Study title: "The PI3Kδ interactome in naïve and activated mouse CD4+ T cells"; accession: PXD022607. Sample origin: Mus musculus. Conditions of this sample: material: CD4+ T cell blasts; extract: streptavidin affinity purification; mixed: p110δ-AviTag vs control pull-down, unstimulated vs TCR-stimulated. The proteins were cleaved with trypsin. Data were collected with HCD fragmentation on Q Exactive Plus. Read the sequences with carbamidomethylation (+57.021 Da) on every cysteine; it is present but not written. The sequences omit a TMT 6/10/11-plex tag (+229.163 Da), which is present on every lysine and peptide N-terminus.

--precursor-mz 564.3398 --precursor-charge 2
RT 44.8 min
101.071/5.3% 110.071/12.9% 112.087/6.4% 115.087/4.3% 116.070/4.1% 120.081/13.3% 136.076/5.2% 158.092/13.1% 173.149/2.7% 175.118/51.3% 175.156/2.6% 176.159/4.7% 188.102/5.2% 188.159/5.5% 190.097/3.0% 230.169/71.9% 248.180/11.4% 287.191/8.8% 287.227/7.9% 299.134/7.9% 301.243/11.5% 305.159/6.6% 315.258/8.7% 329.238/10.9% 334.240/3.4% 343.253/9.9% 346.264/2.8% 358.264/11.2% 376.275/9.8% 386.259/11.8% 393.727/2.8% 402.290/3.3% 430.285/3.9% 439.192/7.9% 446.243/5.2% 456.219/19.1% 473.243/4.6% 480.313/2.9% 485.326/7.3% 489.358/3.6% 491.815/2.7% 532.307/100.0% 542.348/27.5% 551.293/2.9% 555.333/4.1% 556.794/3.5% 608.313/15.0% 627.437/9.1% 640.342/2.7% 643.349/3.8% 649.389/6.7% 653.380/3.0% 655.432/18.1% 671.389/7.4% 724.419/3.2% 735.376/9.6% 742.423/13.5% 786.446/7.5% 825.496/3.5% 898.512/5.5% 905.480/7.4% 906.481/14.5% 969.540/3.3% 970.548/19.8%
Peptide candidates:
1. GVVGLP[Oxidation]GQR | 0.75
Ions assigned:
  101.071 imm. Q
  112.087 imm. R-NH3
  158.092 y_1-NH3
  175.118 y_1
  230.169 whole tag
  287.191 b_1
  299.134 P[Oxidation]GQ internal
  358.264 a_2
  386.259 b_2
  456.219 y_4-NH3
  473.243 y_4
  485.326 b_3
  542.348 b_4
  555.333 p-H2O++
  627.437 a_5
  643.349 y_6
  655.432 b_5
  742.423 y_7
  825.496 b_7